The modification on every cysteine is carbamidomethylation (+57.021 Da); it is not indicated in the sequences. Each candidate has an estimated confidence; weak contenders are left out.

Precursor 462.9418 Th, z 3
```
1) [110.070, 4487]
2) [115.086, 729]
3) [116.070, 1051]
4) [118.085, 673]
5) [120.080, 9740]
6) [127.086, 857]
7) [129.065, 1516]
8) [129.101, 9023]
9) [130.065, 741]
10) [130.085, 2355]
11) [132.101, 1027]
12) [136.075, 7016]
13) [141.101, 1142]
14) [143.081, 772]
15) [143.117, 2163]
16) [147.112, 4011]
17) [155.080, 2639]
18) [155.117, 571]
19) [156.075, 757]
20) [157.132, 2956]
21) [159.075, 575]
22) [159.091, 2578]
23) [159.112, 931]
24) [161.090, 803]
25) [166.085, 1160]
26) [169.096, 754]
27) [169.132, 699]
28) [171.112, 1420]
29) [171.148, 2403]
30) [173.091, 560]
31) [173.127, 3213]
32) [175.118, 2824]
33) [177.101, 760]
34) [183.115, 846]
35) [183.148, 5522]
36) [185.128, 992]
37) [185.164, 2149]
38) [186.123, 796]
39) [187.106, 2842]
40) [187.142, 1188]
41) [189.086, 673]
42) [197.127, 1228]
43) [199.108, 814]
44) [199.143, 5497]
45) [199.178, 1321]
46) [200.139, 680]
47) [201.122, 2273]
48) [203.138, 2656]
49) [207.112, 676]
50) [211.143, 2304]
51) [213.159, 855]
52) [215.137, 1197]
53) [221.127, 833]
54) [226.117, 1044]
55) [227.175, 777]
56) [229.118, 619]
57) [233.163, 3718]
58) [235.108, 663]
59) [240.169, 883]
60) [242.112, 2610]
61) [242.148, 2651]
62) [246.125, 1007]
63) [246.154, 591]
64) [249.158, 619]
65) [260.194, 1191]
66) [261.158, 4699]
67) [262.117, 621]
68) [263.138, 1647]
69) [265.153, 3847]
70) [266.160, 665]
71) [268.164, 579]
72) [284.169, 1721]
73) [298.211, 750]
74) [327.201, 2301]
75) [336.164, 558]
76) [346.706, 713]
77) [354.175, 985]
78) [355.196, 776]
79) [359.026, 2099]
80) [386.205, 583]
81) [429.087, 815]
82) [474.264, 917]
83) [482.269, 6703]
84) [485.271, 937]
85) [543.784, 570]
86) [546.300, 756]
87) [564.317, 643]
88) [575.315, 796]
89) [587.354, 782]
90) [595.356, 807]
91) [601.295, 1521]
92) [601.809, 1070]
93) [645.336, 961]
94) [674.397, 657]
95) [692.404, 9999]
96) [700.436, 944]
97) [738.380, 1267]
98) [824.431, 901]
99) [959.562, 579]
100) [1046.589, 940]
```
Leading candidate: GAIVSGPIPLPTHK (confidence 0.99)
PTMs: none; Intensity explained: 30%; Observed mass: 1385.804 Da; Termini: one end was not made by the enzyme
Identified fragments: y1 147.112; y2 284.169; y4 482.269; y5 595.356; y6 692.404; y6++ 346.706; y9 959.562; y10 1046.589; b2 129.065; b3 242.148; b6 485.271; y1-H2O 129.101; y1-NH3 130.085; y2-H2O 266.160; y6-H2O 674.397; internal SGP 242.112; internal GPI 268.164; internal PTH 336.164; internal SGPI 355.196; internal PLPTH 546.300; imm H 110.070

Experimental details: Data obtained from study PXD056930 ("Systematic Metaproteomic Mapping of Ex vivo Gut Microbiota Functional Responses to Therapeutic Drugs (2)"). Recorded for this sample: organism: human gut metagenome; material: feces (ex vivo cultured gut microbiota). The digestion used trypsin. The mass spectrometer used was Orbitrap Exploris 480, with HCD as the fragmentation method.